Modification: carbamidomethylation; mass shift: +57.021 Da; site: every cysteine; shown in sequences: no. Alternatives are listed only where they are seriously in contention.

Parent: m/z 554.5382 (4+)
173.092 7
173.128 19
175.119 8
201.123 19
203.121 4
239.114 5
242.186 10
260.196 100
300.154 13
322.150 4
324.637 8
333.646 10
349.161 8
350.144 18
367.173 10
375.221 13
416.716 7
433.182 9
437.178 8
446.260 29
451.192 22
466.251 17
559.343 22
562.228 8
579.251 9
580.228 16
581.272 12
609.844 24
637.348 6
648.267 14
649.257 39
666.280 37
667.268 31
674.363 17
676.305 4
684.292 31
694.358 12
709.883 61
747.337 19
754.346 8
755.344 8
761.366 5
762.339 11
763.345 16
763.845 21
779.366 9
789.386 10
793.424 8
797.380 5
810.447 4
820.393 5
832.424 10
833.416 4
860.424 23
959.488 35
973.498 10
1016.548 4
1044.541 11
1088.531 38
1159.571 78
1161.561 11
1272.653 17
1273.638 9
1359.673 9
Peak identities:
260.20	y2
375.22	y3
446.26	y4
559.34	y5
609.84	y10 2+
674.36	y11 2+
709.88	y12 2+
367.17	b3
684.29	b6
797.38	b7
242.19	y2-H2O
349.16	b3-H2O
350.14	b3-NH3
451.19	b4-NH3
579.25	b5-H2O
580.23	b5-NH3
666.28	b6-H2O
667.27	b6-NH3
333.65	b6-H2O 2+
779.37	b7-H2O
763.35	b13-H2O 2+
763.85	b13-NH3 2+
820.39	b14-NH3 2+
173.13	internal SI-CO
201.12	internal SI
239.11	internal TH
300.15	internal LAD
Leading candidate: QTHTESIAEFRENILADIK, high
Modifications: none | Chemical formula: C96H155N27O33 | Matched intensity: 53% | Bond coverage: 9 of 18 | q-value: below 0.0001 | From protein: Threonine--tRNA ligase (thrS, Q8DT12) | Protein positions: 622-640 | Measured neutral mass: 2214.124 Da

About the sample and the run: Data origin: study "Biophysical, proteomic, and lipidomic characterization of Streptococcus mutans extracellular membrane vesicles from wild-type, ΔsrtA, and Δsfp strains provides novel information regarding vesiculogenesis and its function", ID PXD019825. The material is from Streptococcus mutans serotype C. The sample: material: cytoplasmic membrane; medium: Terleckyj defined medium; genotype: srtA deletion. The proteins had been digested by trypsin. Spectrometer: Q Exactive HF.